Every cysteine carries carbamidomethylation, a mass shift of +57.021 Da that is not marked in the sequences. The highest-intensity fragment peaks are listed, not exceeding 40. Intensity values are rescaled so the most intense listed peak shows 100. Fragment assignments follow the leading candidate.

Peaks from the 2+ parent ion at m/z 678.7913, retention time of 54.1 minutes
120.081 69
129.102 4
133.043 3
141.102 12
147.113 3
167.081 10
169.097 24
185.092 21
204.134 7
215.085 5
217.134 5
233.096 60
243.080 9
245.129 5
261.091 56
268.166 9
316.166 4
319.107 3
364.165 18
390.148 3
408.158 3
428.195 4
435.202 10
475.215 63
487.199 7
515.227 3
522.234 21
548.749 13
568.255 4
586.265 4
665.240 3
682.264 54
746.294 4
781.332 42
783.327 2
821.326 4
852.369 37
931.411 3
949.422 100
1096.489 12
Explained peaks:
147.113,y1
204.134,y2
364.165,y3
435.202,y4
522.234,y5
682.264,y6
781.332,y7
852.369,y8
949.422,y9
475.215,y9²⁺
1096.489,y10
548.749,y10²⁺
261.091,b2
408.158,b3
129.102,y1-H2O
665.240,y6-NH3
931.411,y9-H2O
243.080,b2-H2O
390.148,b3-H2O
487.199,b4-H2O
233.096,a2
141.102,int(PA-CO)
169.097,int(PA)
217.134,int(FP-CO)
245.129,int(FP)
268.166,int(PAV)
316.166,int(FPA)
319.107,int(CSA)
428.195,int(PAVC)
515.227,int(PAVCS)
586.265,int(PAVCSA)
120.081,Imm-F
133.043,Imm-C(cam)
Ranked matches: {"EMFPAVCSACGK": "99%"}
PTMs: only the fixed ones
Elemental formula: C56H89N15O18S3
Error: +0.6 ppm
Explained intensity: 93%
Cleavages seen: 10 of 11
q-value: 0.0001
Protein's organism: Dehalobacter restrictus
Order not shown by the fragments: E1-M2

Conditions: The sample comes from Dehalobacter restrictus. Digested with trypsin. Setup: Orbitrap Exploris 480, HCD.